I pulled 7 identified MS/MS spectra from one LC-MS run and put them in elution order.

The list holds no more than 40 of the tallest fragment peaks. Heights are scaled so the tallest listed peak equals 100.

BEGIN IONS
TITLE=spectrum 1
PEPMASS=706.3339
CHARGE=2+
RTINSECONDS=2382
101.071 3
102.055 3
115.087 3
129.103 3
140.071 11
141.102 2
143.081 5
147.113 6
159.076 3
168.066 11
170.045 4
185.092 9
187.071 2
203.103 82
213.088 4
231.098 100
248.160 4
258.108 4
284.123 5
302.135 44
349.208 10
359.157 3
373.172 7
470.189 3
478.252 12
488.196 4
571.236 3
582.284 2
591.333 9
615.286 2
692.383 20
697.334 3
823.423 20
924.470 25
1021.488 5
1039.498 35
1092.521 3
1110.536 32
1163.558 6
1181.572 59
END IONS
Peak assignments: y(1) +K = 147.113, y(2) +T = 248.160, y(3) +T = 349.208, y(4) +E = 478.252, y(5) +L = 591.333, y(6) +T = 692.383, y(7) +M = 823.423, y(8) +T = 924.470, y(9) +D = 1039.498, y(10) +A = 1110.536, y(11) +A = 1181.572, b(2) +TE = 231.098, b(3) +A = 302.135, b(4) +A = 373.172, b(5) +D = 488.196, y(1)-H2O = 129.103, y(9)-H2O = 1021.488, y(10)-H2O = 1092.521, y(11)-H2O = 1163.558, y(11)-H2O(2+) = 582.284, b(2)-H2O = 213.088, b(3)-H2O = 284.123, b(5)-H2O = 470.189, b(6)-H2O = 571.236, a(2) = 203.103, precursor-H2O(2+) = 697.334, AA-CO internal = 115.087, AA internal = 143.081, AD-CO internal = 159.076, AD internal = 187.071, AAD internal = 258.108, AADT internal = 359.157, Imm-E = 102.055
Ranked matches:
- TEAADTMTLETTK - secure
Theoretical neutral mass: 1410.6548 Da; Share of listed intensity explained: 93%

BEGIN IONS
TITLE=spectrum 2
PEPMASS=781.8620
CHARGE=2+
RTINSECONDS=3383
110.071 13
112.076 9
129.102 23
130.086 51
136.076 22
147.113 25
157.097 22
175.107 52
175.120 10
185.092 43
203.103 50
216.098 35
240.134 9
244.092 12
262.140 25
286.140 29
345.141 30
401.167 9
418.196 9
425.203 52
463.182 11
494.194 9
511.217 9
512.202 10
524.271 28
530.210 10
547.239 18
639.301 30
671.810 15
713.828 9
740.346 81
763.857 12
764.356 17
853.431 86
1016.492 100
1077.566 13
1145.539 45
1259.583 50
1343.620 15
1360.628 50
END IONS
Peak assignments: y(1) +K = 147.113, y(2) +D = 262.140, y(3) +Y = 425.203, y(4) +V = 524.271, y(5) +D = 639.301, y(6) +T = 740.346, y(7) +L = 853.431, y(8) +Y = 1016.492, y(9) +E = 1145.539, y(10) +N = 1259.583, y(11) +T = 1360.628, b(2) +TT = 203.103, b(4) +TN = 418.196, b(5) +E = 547.239, y(1)-H2O = 129.102, y(1)-NH3 = 130.086, y(11)-H2O(2+) = 671.810, b(2)-H2O = 185.092, b(3)-H2O = 286.140, b(4)-NH3 = 401.167, b(5)-NH3 = 530.210, a(2) = 175.107, TN internal = 216.098, NE internal = 244.092, TNE internal = 345.141, Imm-Y = 136.076
Ranked matches:
- TTTNEYLTDVYDK - secure
Theoretical neutral mass: 1561.7148 Da; Share of listed intensity explained: 85%

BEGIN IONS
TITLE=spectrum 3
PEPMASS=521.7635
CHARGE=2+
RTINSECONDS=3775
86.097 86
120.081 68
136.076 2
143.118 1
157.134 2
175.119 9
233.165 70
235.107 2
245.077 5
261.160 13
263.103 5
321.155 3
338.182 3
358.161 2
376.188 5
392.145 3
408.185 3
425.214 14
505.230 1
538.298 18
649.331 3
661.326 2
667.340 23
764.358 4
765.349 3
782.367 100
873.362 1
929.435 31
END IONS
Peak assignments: y(1) +R = 175.119, y(2) +Y = 338.182, y(3) +S = 425.214, y(4) +L = 538.298, y(5) +E = 667.340, y(6) +D = 782.367, y(7) +F = 929.435, b(2) +LF = 261.160, b(3) +D = 376.188, b(4) +E = 505.230, y(2)-NH3 = 321.155, y(3)-NH3 = 408.185, y(5)-H2O = 649.331, y(6)-H2O = 764.358, a(2) = 233.165, FD-CO internal = 235.107, DE internal = 245.077, FD internal = 263.103, DEL internal = 358.161, FDE internal = 392.145, Imm-L/I = 86.097, Imm-F = 120.081, Imm-Y = 136.076
Ranked matches:
- LFDELSYR - secure
Theoretical neutral mass: 1041.5131 Da; Share of listed intensity explained: 98%; From protein: Methenyltetrahydromethanopterin cyclohydrolase (mch, A0A3G8M7J7)

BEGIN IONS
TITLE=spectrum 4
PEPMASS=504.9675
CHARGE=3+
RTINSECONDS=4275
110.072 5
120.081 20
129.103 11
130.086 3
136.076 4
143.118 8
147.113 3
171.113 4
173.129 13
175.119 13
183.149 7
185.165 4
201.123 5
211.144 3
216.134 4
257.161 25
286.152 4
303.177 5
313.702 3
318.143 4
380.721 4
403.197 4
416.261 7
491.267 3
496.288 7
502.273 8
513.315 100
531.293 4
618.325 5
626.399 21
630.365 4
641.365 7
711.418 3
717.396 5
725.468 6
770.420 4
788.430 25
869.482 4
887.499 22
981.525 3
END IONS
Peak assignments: y(1) +R = 175.119, y(2) +Q = 303.177, y(3) +I = 416.261, y(4) +P = 513.315, y(4)(2+) = 257.161, y(5) +L = 626.399, y(5)(2+) = 313.702, y(6) +V = 725.468, b(2) +GL = 171.113, b(7) = 641.365, b(8) +F = 788.430, b(9) +V = 887.499, y(2)-NH3 = 286.152, y(4)-NH3 = 496.288, b(8)-H2O = 770.420, b(9)-H2O = 869.482, a(2) = 143.118, LS-CO internal = 173.129, LP-CO internal = 183.149, LS internal = 201.123, LP internal = 211.144, SK internal = 216.134, PTGF internal = 403.197, Imm-F = 120.081
Ranked matches:
- GLSKPTGFVLPIQR - secure
Theoretical neutral mass: 1511.8824 Da; Share of listed intensity explained: 81%

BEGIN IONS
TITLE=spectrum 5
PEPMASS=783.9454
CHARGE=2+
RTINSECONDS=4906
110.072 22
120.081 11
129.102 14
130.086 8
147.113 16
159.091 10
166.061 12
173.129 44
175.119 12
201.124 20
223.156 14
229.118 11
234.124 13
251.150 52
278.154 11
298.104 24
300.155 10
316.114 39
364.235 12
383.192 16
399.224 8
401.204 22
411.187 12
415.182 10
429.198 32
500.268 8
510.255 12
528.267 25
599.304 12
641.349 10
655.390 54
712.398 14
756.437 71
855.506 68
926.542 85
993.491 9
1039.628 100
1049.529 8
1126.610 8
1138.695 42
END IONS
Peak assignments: y(1) +R = 175.119, y(6) = 655.390, y(7) +T = 756.437, y(8) +V = 855.506, y(9) +A = 926.542, y(10) +L = 1039.628, y(11) +V = 1138.695, b(3) +EAD = 316.114, b(4) +I = 429.198, b(5) +V = 528.267, b(6) +L = 641.349, b(3)-H2O = 298.104, b(4)-H2O = 411.187, b(5)-H2O = 510.255, a(4) = 401.204, a(5) = 500.268, VT-CO internal = 173.129, VT internal = 201.124, DI internal = 229.118, ADI internal = 300.155, ADIV internal = 399.224
Ranked matches:
- EADIVLAVTPAQAIR - secure
Theoretical neutral mass: 1565.8777 Da; Share of listed intensity explained: 72%; From protein: Glycerol-3-phosphate dehydrogenase [NAD(P)+] (gpsA, A0ABX6ECZ0)

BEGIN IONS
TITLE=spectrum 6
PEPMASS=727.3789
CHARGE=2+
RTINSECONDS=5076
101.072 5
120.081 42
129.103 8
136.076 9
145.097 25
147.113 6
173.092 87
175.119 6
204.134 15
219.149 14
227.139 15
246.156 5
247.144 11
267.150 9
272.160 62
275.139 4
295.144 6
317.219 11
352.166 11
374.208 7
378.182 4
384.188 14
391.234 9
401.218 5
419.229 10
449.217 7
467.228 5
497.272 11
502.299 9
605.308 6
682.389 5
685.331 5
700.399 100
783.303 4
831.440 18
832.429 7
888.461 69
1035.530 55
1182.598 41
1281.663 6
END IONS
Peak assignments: y(1) +K = 147.113, y(2) +G = 204.134, y(3) +I = 317.219, y(5) +GQ = 502.299, y(7) +PT = 700.399, y(8) +M = 831.440, y(9) +G = 888.461, y(10) +F = 1035.530, y(11) +F = 1182.598, y(12) +V = 1281.663, b(2) +TA = 173.092, b(3) +V = 272.160, b(4) +F = 419.229, y(1)-H2O = 129.103, y(7)-H2O = 682.389, b(4)-H2O = 401.218, b(6)-H2O = 605.308, a(2) = 145.097, a(4) = 391.234, VF-CO internal = 219.149, VF internal = 247.144, FF-CO internal = 267.150, FF internal = 295.144, FFG internal = 352.166, PTGQ internal = 384.188, PTGQI internal = 497.272, Imm-Q = 101.072, Imm-F = 120.081
Ranked matches:
- TAVFFGMPTGQIGK - secure
Theoretical neutral mass: 1452.7435 Da; Share of listed intensity explained: 89%; From protein: Heme-binding protein (EHO51_14035, A0A3G8M790)

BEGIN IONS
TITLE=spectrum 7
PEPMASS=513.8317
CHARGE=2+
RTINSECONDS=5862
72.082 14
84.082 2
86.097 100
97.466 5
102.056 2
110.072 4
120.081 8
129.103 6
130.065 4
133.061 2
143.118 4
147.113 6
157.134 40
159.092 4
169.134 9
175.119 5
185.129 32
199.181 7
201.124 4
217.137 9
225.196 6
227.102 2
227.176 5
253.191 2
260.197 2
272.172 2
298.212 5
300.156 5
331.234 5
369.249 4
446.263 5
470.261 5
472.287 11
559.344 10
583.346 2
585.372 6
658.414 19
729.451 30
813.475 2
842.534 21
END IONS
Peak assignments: y(1) +K = 147.113, y(2) +L = 260.197, y(3) +A = 331.234, y(4) +D = 446.263, y(5) +L = 559.344, y(6) +V = 658.414, y(7) +A = 729.451, y(8) +I = 842.534, b(2) +AL = 185.129, b(3) +I = 298.212, b(4) +A = 369.249, y(1)-H2O = 129.103, a(2) = 157.134, LI-CO internal = 199.181, LI internal = 227.176, LDA internal = 300.156, Imm-V = 72.082, Imm-K-NH3 = 84.082, Imm-L/I = 86.097
Ranked matches:
- ALIAVLDALK - secure
Theoretical neutral mass: 1025.6485 Da; Share of listed intensity explained: 76%

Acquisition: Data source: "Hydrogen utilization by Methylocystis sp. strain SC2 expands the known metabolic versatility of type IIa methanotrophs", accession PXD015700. Origin (species): Methylocystis hydrogenophila. Protease: trypsin. Spectrometer: Q Exactive.